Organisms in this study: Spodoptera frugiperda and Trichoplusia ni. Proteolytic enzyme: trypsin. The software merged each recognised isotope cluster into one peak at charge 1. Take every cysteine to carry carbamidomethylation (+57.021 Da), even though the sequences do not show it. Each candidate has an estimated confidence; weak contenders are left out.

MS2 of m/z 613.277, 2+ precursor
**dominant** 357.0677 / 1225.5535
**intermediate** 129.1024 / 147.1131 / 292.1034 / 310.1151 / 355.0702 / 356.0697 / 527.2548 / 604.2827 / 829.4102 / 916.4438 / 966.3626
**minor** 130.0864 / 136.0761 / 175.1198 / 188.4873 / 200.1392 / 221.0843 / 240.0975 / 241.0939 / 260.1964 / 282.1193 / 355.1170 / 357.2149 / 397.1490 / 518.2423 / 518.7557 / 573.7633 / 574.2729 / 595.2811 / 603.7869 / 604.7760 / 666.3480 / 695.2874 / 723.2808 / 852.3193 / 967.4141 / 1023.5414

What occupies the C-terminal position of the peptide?
It is lysine (K).

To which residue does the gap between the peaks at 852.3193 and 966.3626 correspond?
The gap amounts to 114.0433; the matching residue is asparagine (N) at residue mass 114.0429.

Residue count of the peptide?
10 residues in total.

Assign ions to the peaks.
ion	m/z
p	1225.5535
y7	916.4438
y6	829.4102
y1	147.1131
b3	310.1151
y8^2	527.2548
b8	966.3626
y1-H2O	129.1024
b3-H2O	292.1034
y5	666.3480
b7	852.3193
y1-NH3	130.0864
a3	282.1193
b6	723.2808
b4	397.1490
y2	260.1964
imm Y	136.0761
y3-NH3	357.2149

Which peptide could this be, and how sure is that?
- GDHSYYENLK, 0.99

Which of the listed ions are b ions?
b3, b4, b6, b7 and b8.

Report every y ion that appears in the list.
y1, y2, y5, y6, y7 and y8.

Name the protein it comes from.
SFRICE_007953 (SFRICE_007953, A0A2H1VS36, Spodoptera frugiperda), residues 704 to 713 (not unique: other genes encoding it, 2).

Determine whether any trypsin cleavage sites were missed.
It has none.